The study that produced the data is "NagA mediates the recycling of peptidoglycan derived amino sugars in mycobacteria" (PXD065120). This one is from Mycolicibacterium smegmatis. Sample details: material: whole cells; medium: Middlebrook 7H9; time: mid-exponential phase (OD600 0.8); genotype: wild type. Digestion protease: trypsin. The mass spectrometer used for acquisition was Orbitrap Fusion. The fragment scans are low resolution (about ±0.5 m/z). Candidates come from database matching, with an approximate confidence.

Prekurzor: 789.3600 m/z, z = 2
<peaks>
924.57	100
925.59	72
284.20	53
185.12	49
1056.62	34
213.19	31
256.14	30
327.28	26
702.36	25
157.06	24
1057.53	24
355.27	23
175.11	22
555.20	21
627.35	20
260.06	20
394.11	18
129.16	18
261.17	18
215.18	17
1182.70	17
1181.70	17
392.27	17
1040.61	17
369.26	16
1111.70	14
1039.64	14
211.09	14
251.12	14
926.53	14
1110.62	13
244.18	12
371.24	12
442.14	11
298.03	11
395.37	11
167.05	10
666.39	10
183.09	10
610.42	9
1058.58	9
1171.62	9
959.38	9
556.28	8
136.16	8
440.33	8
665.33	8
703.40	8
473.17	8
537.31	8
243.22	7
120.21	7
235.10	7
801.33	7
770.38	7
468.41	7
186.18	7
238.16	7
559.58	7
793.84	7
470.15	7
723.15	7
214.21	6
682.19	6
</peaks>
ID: GAMFDPSAVFYMNK
ID confidence: 99%
Modified residues: none
Theoretical neutral mass: 1576.7054 Da
Error: +0.0 ppm
Share of listed intensity explained: 22%
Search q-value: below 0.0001
Order taken from the database: G1-M3, S7-A8, M12-K14
Peak identities: Imm-F at 120.21, b_2 or y_1-H2O at 129.16, Imm-Y at 136.16, y_2-H2O at 243.22, y_2-NH3 at 244.18, b_3 at 260.06, y_3 at 392.27, y_4-H2O at 537.31, y_4 at 555.20, y_4 isotope at 556.28, y_5 at 702.36, y_5 isotope at 703.40, y_6 at 801.33, y_8 at 959.38, y_9 at 1056.62, y_9 isotope at 1057.53, y_10 at 1171.62